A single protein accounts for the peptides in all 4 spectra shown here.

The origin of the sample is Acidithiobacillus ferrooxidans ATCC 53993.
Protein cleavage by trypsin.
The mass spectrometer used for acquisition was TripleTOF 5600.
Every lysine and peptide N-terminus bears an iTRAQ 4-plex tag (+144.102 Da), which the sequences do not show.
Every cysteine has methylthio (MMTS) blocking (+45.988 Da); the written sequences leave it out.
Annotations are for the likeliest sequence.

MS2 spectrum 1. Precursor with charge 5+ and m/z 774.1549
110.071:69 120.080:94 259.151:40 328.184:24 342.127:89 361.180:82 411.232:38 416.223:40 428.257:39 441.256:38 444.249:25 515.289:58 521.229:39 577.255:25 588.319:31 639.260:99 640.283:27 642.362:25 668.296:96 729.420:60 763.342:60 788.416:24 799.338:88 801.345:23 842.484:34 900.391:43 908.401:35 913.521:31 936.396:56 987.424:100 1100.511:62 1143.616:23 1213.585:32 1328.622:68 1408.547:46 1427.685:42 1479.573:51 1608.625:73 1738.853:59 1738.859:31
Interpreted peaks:
m/z 361.180: y3+ +GER
m/z 577.255: y5+ +TD
m/z 763.342: y6+ +W
m/z 900.391: y7+ +H
m/z 987.424: y8+ +S
m/z 1100.511: y9+ +I
m/z 1213.585: y10+ +I
m/z 1328.622: y11+ +D
m/z 1427.685: y12+ +V
m/z 259.151: b1+ +N
m/z 521.229: b3+ +IC
m/z 668.296: b4+ +F
m/z 799.338: b5+ +M
m/z 936.396: b6+ +H
m/z 639.260: b9++ +PED
m/z 1408.547: b10+ +M
m/z 1479.573: b11+ +A
m/z 1608.625: b12+ +E
m/z 908.401: a6+
m/z 328.184: int. LVD
m/z 342.127: int. PED
m/z 110.071: Imm-H
m/z 120.080: Imm-F
Assignment: NICFMHPEDMAELGFAENSLVDIISHWTDGER - 0.99

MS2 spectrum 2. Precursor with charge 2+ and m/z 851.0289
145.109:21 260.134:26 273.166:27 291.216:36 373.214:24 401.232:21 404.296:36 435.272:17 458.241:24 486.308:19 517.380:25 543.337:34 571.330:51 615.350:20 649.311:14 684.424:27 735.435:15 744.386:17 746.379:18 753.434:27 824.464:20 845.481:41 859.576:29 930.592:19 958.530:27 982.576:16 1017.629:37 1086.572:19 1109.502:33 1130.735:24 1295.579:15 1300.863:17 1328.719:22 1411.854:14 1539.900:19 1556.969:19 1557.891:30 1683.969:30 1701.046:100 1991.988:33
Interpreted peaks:
m/z 291.216: y1+ +K
m/z 404.296: y2+ +L
m/z 517.380: y3+ +L
m/z 859.576: y7+
m/z 930.592: y8+ +A
m/z 1017.629: y9+ +S
m/z 1130.735: y10+ +L
m/z 273.166: b1+ +Q
m/z 401.232: b2+ +Q
m/z 458.241: b3+ +G
m/z 571.330: b4+ +I
m/z 684.424: b5+ +L
m/z 1411.854: y13-NH3+
m/z 753.434: b6-H2O+
m/z 824.464: b7-H2O+
m/z 543.337: a4+
m/z 1701.046: precursor+
m/z 145.109: cleaved tag
Assignment: QQGILSAGTALLLK - 0.99

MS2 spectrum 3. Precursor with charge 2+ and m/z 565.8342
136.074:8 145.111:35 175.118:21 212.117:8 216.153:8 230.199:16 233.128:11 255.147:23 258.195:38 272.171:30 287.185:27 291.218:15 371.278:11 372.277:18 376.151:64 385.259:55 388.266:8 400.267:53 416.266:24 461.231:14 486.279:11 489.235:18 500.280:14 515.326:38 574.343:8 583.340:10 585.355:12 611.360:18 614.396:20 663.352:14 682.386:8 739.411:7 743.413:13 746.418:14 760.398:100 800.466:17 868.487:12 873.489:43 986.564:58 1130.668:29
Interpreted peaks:
m/z 175.118: y1+ +R
m/z 272.171: y2+ +P
m/z 385.259: y3+ +I
m/z 500.280: y4+ +D
m/z 663.352: y5+ +Y
m/z 760.398: y6+ +P
m/z 873.489: y7+ +L
m/z 258.195: b1+ +L
m/z 371.278: b2+ +L
m/z 746.418: b5+ +PYD
m/z 255.147: y2-NH3+
m/z 230.199: a1+
m/z 1130.668: precursor+
m/z 376.151: int. PYD
m/z 489.235: int. LPYD
m/z 136.074: Imm-Y
m/z 145.111: cleaved tag
Assignment: LLPYDIPR - 0.99

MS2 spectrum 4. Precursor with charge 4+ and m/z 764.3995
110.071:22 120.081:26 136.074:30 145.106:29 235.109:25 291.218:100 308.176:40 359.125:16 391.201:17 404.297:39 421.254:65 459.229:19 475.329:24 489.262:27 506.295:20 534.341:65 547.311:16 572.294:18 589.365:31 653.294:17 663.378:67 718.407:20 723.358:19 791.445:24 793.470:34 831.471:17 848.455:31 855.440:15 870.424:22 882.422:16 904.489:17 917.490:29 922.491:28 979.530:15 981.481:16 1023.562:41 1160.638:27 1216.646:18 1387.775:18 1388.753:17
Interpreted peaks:
m/z 291.218: y1+ +K
m/z 404.297: y2+ +L
m/z 475.329: y3+ +A
m/z 793.470: y6+ +GFN
m/z 1023.562: y8+ +TE
m/z 1160.638: y9+ +H
m/z 1388.753: y11+ +DI
m/z 308.176: b1+ +Y
m/z 421.254: b2+ +L
m/z 534.341: b3+ +L
m/z 663.378: b4+ +E
m/z 791.445: b5+ +Q
m/z 848.455: b6+ +G
m/z 904.489: y7-H2O+
m/z 572.294: y9-NH3++
m/z 917.490: b7-H2O+
m/z 110.071: Imm-H
m/z 120.081: Imm-F
m/z 136.074: Imm-Y
Assignment: YLLEQGSLDQDFIDIHTEGFNALK - 0.99

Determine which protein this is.
CbbBc protein (DN052_07920, A0A2W1K411).

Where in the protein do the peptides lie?
QQGILSAGTALLLK (28-41), YLLEQGSLDQDFIDIHTEGFNALK (294-317), NICFMHPEDMAELGFAENSLVDIISHWTDGER (667-698), LLPYDIPR (705-712).

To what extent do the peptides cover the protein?
78 of 755 residues (10%).